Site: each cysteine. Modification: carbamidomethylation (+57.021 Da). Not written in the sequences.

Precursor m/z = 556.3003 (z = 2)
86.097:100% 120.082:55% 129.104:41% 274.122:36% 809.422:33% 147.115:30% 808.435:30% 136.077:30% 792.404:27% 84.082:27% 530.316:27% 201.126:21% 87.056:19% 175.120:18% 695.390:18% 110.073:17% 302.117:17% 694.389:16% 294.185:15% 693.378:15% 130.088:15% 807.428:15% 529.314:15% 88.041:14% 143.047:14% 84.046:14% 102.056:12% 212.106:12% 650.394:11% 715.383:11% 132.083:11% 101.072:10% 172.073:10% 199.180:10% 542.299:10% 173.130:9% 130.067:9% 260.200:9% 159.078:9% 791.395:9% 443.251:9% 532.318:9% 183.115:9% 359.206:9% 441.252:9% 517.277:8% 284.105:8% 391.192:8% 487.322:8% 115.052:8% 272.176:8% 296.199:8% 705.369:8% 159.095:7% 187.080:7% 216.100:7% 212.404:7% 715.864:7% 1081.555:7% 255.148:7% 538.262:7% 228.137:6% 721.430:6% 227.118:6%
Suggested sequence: ENFAYVQIK
How sure: fairly confident
Elemental formula: C52H78N12O15; Precursor error: +13.6 ppm; Backbone bonds with an ion: 4 of 8; Protein match: Lanosterol 14-alpha demethylase (CYP51A1, Q16850); Protein's organism: Homo sapiens; Cleavage: one end was not made by the enzyme
Assignments:
86.097:100% [L/I immonium] 120.082:55% [F immonium] 129.104:41% [y1-H2O] 274.122:36% [?] 809.422:33% [?] 147.115:30% [y1] 808.435:30% [?] 136.077:30% [Y immonium] 792.404:27% [?] 84.082:27% [K-NH3 immonium] 530.316:27% [?] 201.126:21% [?] 87.056:19% [N immonium] 175.120:18% [?] 695.390:18% [?] 110.073:17% [?] 302.117:17% [?] 694.389:16% [?] 294.185:15% [?] 693.378:15% [?] 130.088:15% [y1-NH3] 807.428:15% [?] 529.314:15% [?] 88.041:14% [?] 143.047:14% [?] 84.046:14% [E-H2O immonium] 102.056:12% [a1] 212.106:12% [?] 650.394:11% [y5] 715.383:11% [?] 132.083:11% [?] 101.072:10% [Q immonium] 172.073:10% [?] 199.180:10% [?] 542.299:10% [?] 173.130:9% [?] 130.067:9% [?] 260.200:9% [y2] 159.078:9% [?] 791.395:9% [?] 443.251:9% [?] 532.318:9% [?] 183.115:9% [?] 359.206:9% [?] 441.252:9% [?] 517.277:8% [?] 284.105:8% [?] 391.192:8% [?] 487.322:8% [?] 115.052:8% [?] 272.176:8% [?] 296.199:8% [?] 705.369:8% [?] 159.095:7% [?] 187.080:7% [?] 216.100:7% [a2] 212.404:7% [?] 715.864:7% [?] 1081.555:7% [?] 255.148:7% [?] 538.262:7% [?] 228.137:6% [?] 721.430:6% [y6] 227.118:6% [?]

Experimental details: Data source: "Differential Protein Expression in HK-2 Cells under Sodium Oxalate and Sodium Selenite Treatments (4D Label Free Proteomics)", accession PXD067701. Material from Homo sapiens was analysed. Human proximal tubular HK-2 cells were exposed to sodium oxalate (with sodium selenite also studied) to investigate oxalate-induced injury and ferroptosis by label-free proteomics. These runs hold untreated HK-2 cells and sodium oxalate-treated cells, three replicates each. Sample conditions: strain: HK-2; material: cells; treatment: sodium oxalate. Digest: trypsin. Fragmentation was carried out by HCD, with Q Exactive as the instrument.